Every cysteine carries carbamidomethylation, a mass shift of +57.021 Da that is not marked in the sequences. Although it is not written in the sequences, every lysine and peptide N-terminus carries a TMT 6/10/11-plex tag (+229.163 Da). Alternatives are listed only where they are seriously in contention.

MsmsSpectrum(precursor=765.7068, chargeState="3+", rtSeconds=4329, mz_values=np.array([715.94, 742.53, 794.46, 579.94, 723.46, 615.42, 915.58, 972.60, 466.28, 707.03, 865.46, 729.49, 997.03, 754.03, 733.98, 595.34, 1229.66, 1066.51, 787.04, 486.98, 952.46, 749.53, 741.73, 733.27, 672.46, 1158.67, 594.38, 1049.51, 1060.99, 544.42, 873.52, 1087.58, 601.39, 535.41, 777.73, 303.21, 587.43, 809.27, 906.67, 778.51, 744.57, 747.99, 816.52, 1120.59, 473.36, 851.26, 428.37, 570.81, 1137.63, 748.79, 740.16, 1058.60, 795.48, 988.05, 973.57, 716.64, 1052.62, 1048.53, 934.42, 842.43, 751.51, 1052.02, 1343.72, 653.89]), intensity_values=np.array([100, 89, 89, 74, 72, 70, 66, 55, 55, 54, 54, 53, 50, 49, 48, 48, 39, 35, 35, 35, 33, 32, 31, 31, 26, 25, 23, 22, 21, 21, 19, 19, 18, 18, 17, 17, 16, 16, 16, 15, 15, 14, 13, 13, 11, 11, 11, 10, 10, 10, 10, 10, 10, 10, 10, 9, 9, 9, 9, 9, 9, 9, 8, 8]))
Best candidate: EELQSGVDAANSAAQQ(deam)YQR (about even, 50%) or EELQSGVDAANSAAQ(deam)QYQR (about even, 45%)
Identified fragments (best match): 303.21: y2 | 466.28: y3 | 570.81: b9-H2O++ | 579.94: b9++ | 595.34: y4 | 601.39: b3 | 615.42: b10++ | 672.46: b11++ | 707.03: b12-H2O++ | 715.94: b12++ | 723.46: y5 | 729.49: b4 | 742.53: b13-H2O++ | 751.51: b13++ | 787.04: b14++ | 794.46: y6 | 795.48: y6 M+1 | 816.52: b5 | 851.26: b15++ | 865.46: y7 | 873.52: b6 | 906.67: b16-H2O++ | 915.58: b16++ | 934.42: y8-H2O | 952.46: y8 | 972.60: b7 | 973.57: b7 M+1 | 988.05: b17-H2O++ | 997.03: b17++ | 1048.53: y9-H2O | 1049.51: y9-NH3 | 1052.02: b18-H2O++ | 1060.99: b18++ | 1066.51: y9 | 1087.58: b8 | 1120.59: y10-NH3 | 1137.63: y10 | 1158.67: b9 | 1229.66: b10 | 1343.72: b11

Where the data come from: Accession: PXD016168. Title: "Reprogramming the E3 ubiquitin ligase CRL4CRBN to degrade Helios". The specimen is from Homo sapiens. Sample details: run type: fraction series; strain: Jurkat; material: cells; health: T-cell acute lymphoblastic leukemia cell line; time: 4 hours; tmt channels: vehicle (DMSO) x3, ALV1 1 µM, ALV2 1 µM; fraction: 24. Digested with trypsin. Fragmentation was carried out by CID, with Orbitrap Fusion Lumos as the instrument. Expect fragment mass errors of up to 0.5 m/z.